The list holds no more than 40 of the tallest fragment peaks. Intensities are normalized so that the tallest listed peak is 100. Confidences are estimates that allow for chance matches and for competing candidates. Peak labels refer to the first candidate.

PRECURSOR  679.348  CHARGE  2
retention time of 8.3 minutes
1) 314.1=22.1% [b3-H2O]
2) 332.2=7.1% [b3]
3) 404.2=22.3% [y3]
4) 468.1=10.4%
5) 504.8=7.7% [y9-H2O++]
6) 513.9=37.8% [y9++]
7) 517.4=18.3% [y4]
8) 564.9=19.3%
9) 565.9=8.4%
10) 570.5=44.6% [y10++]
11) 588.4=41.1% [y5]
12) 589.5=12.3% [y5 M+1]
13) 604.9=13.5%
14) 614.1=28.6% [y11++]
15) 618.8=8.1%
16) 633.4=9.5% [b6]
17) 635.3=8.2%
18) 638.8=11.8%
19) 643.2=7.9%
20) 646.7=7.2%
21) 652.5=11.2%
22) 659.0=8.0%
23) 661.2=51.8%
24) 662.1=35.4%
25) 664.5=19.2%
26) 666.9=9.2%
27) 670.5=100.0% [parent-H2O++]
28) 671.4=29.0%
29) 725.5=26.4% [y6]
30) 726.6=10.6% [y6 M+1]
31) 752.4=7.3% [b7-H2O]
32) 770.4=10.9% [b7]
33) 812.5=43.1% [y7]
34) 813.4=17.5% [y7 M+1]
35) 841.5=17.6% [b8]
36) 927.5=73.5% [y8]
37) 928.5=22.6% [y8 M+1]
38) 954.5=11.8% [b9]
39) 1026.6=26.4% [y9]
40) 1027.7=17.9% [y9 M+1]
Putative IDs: {"MSIVDSHALTQR": "firm"}
Calculated monoisotopic mass: 1356.6820 Da
Bond coverage: 9 of 11
Neutral mass: 1356.681 Da

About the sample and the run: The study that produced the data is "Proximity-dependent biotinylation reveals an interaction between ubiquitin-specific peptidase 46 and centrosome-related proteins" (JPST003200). The sample comes from Mus musculus. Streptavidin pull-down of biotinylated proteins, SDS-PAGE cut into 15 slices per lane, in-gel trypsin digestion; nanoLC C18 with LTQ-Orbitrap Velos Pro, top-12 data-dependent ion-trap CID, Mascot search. The sample: strain: Neuro2a; material: cells; treatment: biotin; extract: streptavidin pull-down, SDS-PAGE gel slice, in-gel trypsin digest; method: nanoLC C18, LTQ-Orbitrap Velos Pro, data-dependent CID. Digestion was done with trypsin. Fragment tolerance: 0.5 m/z.